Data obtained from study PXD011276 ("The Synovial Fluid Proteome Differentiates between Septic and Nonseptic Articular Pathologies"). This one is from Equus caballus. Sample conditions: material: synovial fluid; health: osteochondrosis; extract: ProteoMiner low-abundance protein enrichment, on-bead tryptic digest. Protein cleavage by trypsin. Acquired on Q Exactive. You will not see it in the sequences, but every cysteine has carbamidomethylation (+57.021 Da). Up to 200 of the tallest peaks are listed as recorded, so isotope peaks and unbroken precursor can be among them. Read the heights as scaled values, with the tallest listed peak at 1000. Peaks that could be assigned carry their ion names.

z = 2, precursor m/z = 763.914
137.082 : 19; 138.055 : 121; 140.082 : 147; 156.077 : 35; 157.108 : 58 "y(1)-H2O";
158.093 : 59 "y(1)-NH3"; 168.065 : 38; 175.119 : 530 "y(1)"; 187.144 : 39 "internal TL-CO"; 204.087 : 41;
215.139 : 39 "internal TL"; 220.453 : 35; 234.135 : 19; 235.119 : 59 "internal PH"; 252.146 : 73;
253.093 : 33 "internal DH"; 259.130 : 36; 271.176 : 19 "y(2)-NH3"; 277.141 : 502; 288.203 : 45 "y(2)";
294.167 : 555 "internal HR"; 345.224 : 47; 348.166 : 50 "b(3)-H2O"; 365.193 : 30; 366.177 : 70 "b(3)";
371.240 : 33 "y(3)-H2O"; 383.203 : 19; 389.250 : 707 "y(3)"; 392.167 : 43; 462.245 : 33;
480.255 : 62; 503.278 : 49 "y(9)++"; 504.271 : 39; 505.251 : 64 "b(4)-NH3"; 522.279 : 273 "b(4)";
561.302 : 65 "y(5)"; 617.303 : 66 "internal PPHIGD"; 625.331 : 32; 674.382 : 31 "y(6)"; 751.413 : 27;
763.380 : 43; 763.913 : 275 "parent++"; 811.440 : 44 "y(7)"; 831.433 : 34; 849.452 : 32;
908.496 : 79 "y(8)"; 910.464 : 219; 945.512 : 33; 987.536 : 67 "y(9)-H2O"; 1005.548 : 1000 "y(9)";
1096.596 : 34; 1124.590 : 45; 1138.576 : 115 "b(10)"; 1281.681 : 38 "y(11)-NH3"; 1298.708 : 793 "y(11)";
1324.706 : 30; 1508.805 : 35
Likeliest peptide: LDHRPPHIGDTLR
Match confidence: firm, 99%
Alternative assignments: none close
Elemental formula: C66H107N23O19
Matched intensity: 73%
Cleavages seen: 10 of 12
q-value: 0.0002
Taxon: Equus caballus
Precursor neutral mass: 1525.813 Da
Order taken from the database: L1-D2, G9-D10